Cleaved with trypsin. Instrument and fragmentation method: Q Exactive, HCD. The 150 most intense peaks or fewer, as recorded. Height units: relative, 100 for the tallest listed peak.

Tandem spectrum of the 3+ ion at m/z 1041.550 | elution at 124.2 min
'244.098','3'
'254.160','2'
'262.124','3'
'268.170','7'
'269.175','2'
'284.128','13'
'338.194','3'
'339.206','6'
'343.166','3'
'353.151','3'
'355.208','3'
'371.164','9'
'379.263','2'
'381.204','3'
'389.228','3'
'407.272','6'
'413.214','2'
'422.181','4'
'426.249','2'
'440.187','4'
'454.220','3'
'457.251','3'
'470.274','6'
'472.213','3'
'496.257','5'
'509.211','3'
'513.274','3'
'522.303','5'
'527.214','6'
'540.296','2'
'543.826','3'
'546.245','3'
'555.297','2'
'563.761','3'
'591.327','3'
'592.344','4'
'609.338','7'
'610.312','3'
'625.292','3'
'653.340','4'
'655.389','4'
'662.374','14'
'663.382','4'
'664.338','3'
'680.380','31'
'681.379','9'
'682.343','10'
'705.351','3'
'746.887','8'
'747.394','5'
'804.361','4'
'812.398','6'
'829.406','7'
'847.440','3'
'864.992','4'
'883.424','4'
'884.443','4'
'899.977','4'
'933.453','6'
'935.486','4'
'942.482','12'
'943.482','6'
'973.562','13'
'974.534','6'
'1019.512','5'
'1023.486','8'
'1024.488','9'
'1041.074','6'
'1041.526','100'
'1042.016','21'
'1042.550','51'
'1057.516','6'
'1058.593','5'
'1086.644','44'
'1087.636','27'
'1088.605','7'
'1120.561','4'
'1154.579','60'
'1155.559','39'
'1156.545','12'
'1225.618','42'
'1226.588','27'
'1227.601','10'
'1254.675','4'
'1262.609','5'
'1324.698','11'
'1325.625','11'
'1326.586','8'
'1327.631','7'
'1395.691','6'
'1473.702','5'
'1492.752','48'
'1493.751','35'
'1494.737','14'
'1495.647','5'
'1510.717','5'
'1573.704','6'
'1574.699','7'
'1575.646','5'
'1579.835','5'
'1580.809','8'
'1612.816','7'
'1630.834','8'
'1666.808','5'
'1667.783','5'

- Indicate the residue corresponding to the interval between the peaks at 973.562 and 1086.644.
  Subtraction gives 113.082, which matches the residue mass of leucine or isoleucine (L/I) (113.084).

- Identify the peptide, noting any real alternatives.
  AVTLHSAPPVLPADSSSPAVAPDLFWGTYR (99%)

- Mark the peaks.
  y4 496.257
y5 682.343
y6 829.406
y7 942.482
y8 1057.516
y9 1154.579
y10 1225.618
y11 1324.698
y12 1395.691
y13 1492.752
y13^2 746.887
y15 1666.808
b5 522.303
b6 609.338
b7 680.380
b10 973.562
b11 1086.644
b11^2 543.826
b12^2 592.344
b17 1630.834
b19^2 899.977
y5-H2O 664.338
b6-H2O 591.327
b7-H2O 662.374
b17-H2O 1612.816
internal PAV 268.170
internal PAD 284.128
internal PAVA 339.206
internal SSPA 343.166
internal PAV+i 269.175
b7-H2O+i 663.382
b7+i 681.379
y13^2+i 747.394
y7+i 943.482
y13+i 1493.751

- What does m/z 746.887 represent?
  The identity of the m/z 746.887 peak is y13^2: the last 13 residues (PAVAPDLFWGTYR), charge 2+.

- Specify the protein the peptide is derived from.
  Mannosyl-oligosaccharide glucosidase (MOGS, Q13724), residues 71 to 100.

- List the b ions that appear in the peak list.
  b5, b6, b7, b10, b11, b12, b17 and b19.

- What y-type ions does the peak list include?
  y4, y5, y6, y7, y8, y9, y10, y11, y12, y13 and y15.